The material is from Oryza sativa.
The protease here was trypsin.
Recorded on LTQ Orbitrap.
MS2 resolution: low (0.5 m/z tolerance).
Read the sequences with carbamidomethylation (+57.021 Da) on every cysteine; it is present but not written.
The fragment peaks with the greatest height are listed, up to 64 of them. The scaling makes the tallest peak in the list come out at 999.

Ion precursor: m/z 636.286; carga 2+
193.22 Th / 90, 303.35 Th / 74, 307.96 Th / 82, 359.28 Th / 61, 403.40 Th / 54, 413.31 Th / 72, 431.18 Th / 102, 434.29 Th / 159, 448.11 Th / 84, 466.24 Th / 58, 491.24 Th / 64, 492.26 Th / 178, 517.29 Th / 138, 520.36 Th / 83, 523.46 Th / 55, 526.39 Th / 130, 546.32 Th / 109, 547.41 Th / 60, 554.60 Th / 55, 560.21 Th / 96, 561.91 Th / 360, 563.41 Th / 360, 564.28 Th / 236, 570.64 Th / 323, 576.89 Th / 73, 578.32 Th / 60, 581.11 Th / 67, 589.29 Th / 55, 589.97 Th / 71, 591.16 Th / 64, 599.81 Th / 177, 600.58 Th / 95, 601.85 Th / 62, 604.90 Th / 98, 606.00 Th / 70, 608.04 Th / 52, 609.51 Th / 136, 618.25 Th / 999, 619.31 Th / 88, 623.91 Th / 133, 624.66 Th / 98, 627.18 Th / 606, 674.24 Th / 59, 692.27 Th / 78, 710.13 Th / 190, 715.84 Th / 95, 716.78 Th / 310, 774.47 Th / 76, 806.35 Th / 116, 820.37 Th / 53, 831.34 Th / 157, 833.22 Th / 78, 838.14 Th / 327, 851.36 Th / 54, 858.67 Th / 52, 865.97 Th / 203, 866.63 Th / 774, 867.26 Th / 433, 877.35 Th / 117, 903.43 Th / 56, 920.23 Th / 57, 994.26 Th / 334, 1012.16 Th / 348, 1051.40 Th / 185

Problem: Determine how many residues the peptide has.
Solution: Length: 12 residues.

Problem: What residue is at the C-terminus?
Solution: L/I (leucine or isoleucine).

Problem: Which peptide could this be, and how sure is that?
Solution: GYSSADEQSSKL
Posterior probability: 0.99

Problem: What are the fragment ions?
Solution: b3 = 307.96 | y4 = 434.29 | b5-H2O = 448.11 | b5 = 466.24 | y10-H2O++ = 517.29 | y10++ = 526.39 | b11++ = 570.64 | b6 = 581.11 | precursor-H2O++ = 627.18 | y6-NH3 = 674.24 | b7-H2O = 692.27 | b7 = 710.13 | y7 = 806.35 | b8-H2O = 820.37 | b8 = 838.14 | y8 = 877.35 | b10-H2O = 994.26 | b10 = 1012.16 | y10 = 1051.40

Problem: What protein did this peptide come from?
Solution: Probable sucrose-phosphatase 1 (SPP1, Q94E75), residues 412 to 423; the same sequence is also encoded elsewhere (other genes: 2).

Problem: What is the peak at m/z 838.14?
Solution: The signal at m/z 838.14 corresponds to b8, namely the first 8 residues (GYSSADEQ), charge 1+.

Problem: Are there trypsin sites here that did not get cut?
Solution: The sequence shows 1: after K11.

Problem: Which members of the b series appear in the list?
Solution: b3, b5, b6, b7, b8, b10 and b11.